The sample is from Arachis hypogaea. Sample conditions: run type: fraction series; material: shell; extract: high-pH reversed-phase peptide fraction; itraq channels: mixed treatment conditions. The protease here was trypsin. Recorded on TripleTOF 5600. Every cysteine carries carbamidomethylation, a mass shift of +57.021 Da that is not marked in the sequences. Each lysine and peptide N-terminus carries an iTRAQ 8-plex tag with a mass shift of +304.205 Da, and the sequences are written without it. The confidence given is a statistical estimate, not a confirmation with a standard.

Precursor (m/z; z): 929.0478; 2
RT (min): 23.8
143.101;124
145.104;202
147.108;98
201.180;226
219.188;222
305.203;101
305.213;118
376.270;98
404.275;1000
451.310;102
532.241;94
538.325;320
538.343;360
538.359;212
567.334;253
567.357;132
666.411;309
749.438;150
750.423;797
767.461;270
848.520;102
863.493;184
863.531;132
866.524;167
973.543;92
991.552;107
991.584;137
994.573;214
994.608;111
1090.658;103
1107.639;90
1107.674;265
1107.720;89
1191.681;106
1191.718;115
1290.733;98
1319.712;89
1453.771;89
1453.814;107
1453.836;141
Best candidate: VYVTVQLPDSK
Match probability: 99%
Mods: only the fixed ones; Mass error: -3.1 ppm; Backbone bonds with an ion: 9 of 10; Observed mass: 1856.081 Da
Ions assigned:
143.101;124 ?
145.104;202 ?
147.108;98 ?
201.180;226 ?
219.188;222 ?
305.203;101 ?
305.213;118 cleaved tag
376.270;98 ?
404.275;1000 b1
451.310;102 y1
532.241;94 ?
538.325;320 ?
538.343;360 y2
538.359;212 ?
567.334;253 b2
567.357;132 ?
666.411;309 b3
749.438;150 b4-H2O
750.423;797 y4
767.461;270 b4
848.520;102 b5-H2O
863.493;184 y5
863.531;132 ?
866.524;167 b5
973.543;92 y6-H2O
991.552;107 ?
991.584;137 y6
994.573;214 b6
994.608;111 ?
1090.658;103 y7
1107.639;90 ?
1107.674;265 b7
1107.720;89 ?
1191.681;106 y8
1191.718;115 ?
1290.733;98 y9
1319.712;89 ?
1453.771;89 ?
1453.814;107 y10
1453.836;141 ?